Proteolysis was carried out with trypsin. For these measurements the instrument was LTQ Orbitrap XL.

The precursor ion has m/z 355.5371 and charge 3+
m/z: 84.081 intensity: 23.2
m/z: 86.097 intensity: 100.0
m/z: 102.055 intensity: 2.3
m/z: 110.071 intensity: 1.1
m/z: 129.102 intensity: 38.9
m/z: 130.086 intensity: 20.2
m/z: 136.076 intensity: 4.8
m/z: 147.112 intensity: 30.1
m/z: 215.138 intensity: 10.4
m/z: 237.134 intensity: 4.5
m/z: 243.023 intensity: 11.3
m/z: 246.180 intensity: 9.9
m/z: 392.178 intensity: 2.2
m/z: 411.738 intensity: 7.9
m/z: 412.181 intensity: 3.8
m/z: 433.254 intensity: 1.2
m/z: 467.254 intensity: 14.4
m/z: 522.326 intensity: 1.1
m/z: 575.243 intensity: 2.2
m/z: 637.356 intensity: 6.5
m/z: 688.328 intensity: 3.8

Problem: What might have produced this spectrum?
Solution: LEGKDYIVK
How sure: 0.99

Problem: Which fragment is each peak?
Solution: imm. K-NH3 84.08 | imm. L/I 86.10 | imm. E 102.06 | y1-H2O+ 129.10 | y1-NH3+ 130.09 | imm. Y 136.08 | y1+ 147.11 | a2+ 215.14 | y2+ 246.18 | internal DYI 392.18 | y7++ 411.74 | y8-H2O++ 467.25 | y4+ 522.33 | y5+ 637.36 | b6-H2O+ 688.33

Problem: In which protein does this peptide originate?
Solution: Ribosome-binding ATPase YchF (ychF, Q88PX9), residues 347 to 355.

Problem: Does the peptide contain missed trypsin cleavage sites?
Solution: 1 found, after K4.